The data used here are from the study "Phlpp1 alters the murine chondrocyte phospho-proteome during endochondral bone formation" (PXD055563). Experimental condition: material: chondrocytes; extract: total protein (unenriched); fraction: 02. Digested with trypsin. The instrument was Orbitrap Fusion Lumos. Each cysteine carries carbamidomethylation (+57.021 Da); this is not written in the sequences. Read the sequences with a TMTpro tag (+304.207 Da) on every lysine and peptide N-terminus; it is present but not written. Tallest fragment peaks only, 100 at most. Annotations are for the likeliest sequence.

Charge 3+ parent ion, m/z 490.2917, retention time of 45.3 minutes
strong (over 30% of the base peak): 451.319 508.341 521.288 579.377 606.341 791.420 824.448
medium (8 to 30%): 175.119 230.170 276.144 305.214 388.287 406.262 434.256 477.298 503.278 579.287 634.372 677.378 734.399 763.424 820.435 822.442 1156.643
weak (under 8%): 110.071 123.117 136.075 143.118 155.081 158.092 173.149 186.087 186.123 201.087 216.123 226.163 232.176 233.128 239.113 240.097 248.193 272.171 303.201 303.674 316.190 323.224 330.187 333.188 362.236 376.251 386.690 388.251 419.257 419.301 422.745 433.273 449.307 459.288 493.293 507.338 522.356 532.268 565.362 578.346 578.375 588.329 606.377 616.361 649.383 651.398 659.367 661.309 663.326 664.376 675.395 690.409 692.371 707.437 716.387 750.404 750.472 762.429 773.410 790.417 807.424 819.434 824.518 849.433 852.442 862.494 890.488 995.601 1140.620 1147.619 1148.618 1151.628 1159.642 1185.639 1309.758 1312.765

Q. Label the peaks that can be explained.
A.
451.319 y1 +K
226.163 y1++
508.341 y2 +G
579.377 y3 +A
406.262 b1 +T
477.298 b2 +A
606.341 b3 +E
677.378 b4 +A
734.399 b5 +G
791.420 b6 +G
890.488 b7 +V
459.288 b2-H2O
588.329 b3-H2O
659.367 b4-H2O
716.387 b5-H2O
773.410 b6-H2O
449.307 a2
578.346 a3
649.383 a4
763.424 a6
862.494 a7
186.087 internal-AGG
201.087 internal-AE
305.214 intact tag

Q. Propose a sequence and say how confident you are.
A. TAEAGGVAGK (firm, 99%)